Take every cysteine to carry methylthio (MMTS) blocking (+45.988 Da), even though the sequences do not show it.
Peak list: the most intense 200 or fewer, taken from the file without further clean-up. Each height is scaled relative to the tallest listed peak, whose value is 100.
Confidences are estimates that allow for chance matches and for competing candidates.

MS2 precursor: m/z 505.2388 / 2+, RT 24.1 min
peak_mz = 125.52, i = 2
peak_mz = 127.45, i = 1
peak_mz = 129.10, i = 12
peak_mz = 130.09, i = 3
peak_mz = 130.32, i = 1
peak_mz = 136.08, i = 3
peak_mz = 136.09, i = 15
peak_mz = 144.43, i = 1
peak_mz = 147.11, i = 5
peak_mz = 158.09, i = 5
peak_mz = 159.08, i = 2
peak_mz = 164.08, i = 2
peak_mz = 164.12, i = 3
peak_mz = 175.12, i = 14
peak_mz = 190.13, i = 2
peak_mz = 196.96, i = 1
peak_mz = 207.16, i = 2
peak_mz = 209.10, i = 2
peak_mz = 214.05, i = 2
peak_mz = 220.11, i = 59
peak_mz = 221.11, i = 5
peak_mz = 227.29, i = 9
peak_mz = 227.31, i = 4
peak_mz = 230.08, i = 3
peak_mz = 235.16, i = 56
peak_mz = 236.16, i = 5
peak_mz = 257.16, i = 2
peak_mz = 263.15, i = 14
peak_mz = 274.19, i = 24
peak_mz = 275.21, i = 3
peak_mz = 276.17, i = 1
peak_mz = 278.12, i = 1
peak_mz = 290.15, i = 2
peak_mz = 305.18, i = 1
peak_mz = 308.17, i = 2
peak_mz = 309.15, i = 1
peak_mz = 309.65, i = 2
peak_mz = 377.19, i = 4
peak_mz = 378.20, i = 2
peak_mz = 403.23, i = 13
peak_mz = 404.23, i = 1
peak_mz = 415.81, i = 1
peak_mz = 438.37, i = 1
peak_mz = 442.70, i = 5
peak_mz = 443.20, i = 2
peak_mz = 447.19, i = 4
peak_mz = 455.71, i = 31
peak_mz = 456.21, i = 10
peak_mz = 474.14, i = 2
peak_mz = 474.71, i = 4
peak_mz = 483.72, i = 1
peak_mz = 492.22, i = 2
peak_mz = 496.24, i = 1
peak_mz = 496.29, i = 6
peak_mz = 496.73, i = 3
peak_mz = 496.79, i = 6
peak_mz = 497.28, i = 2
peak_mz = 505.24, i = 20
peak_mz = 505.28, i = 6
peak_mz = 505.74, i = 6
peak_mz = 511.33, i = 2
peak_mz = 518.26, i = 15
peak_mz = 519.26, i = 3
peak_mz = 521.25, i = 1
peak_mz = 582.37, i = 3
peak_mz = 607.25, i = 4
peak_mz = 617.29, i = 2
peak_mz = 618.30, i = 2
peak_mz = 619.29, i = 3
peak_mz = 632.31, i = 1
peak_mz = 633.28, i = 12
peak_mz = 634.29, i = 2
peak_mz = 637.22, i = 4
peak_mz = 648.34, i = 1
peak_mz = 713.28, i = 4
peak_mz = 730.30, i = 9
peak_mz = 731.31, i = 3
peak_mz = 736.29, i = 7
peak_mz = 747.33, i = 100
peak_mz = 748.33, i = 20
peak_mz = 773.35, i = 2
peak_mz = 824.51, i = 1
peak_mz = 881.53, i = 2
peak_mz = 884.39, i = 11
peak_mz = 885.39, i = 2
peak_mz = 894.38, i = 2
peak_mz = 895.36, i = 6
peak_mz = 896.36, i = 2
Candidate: [Delta:H(2)C(2)]-VHNDDEVR 90%
Modifications: an acetaldehyde adduct on the N-terminus
Matched intensity: 58%
Cleavages seen: 7 of 7
Measured neutral mass: 1008.463 Da
Order taken from the database: none
Explained peaks: y1-NH3 = 158.09, y1 = 175.12, ND internal = 230.08, a2 = 235.16, a2 isotope = 236.16, y2-NH3 = 257.16, b2 = 263.15, y2 = 274.19, b3 = 377.19, b3 isotope = 378.20, y3 = 403.23, y7^2+ = 442.70, y7^2+ isotope = 443.20, NDDE internal = 474.14, b4 = 492.22, precursor-NH3^2+ = 496.73, precursor^2+ = 505.24, precursor^2+ isotope = 505.74, y4 = 518.26, y4 isotope = 519.26, b5 = 607.25, y5 = 633.28, y5 isotope = 634.29, y6-NH3 = 730.30, y6-NH3 isotope = 731.31, b6 = 736.29, y6 = 747.33, y6 isotope = 748.33, y7 = 884.39, y7 isotope = 885.39

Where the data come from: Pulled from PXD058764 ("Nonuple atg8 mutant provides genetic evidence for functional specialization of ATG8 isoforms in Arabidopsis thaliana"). Sample origin: Arabidopsis thaliana. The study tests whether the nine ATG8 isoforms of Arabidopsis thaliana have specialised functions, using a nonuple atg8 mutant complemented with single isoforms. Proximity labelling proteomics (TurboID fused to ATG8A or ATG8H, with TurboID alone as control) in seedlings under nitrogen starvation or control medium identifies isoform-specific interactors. Experimental condition: strain: Col-0; material: seedlings, 7-day-old; extract: streptavidin pull-down of biotinylated proteins, on-bead trypsin digest. Peptides were produced with trypsin as the protease. The mass spectrometer used was Orbitrap Exploris 480, with HCD as the fragmentation method.